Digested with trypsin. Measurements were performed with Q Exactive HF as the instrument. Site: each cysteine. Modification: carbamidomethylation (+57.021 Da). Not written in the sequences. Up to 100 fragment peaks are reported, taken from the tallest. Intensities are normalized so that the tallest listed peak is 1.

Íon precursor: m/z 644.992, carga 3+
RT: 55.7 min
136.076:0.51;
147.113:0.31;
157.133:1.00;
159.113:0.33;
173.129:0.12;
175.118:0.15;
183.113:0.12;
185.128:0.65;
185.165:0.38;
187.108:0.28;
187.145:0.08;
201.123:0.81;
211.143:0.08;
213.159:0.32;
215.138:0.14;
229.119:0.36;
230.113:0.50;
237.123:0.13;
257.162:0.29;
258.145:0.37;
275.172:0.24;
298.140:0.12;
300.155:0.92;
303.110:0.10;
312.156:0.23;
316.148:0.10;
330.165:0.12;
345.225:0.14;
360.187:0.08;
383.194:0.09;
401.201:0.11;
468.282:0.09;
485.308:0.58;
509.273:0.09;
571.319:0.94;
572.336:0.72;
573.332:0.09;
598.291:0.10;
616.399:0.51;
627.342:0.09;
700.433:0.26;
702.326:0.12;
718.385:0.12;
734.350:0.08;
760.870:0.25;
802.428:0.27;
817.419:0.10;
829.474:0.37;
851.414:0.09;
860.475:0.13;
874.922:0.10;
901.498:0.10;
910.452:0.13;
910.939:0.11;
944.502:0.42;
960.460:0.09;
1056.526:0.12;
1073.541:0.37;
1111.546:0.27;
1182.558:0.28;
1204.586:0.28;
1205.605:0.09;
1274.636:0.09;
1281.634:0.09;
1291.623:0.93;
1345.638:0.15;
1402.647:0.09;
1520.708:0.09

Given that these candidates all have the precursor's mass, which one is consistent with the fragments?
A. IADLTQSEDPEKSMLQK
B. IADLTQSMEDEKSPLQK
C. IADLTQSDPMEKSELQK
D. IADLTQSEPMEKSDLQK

Result: B, IADLTQSMEDEKSPLQK. Matched fragment ions of the b and y series: 11 for A, 17 for B, 11 for C and 11 for D.

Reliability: 0.99
Annotation: 147.113: y1 | 275.172: y2 | 485.308: y4 | 572.336: y5 | 700.433: y6 | 829.474: y7 | 944.502: y8 | 1073.541: y9 | 1204.586: y10 | 1291.623: y11 | 1520.708: y13 | 760.870: y13++ | 817.419: y14++ | 874.922: y15++ | 910.452: y16++ | 185.128: b2 | 300.155: b3 | 257.162: y2-H2O | 258.145: y2-NH3 | 468.282: y4-NH3 | 1056.526: y9-NH3 | 1402.647: y12-NH3 | 157.133: a2 | 187.145: int. LT-CO | 201.123: int. DL-CO | 211.143: int. PL | 215.138: int. LT | 229.119: int. DL | 230.113: int. TQ | 312.156: int. DLT-H2O | 330.165: int. DLT | 401.201: int. ADLT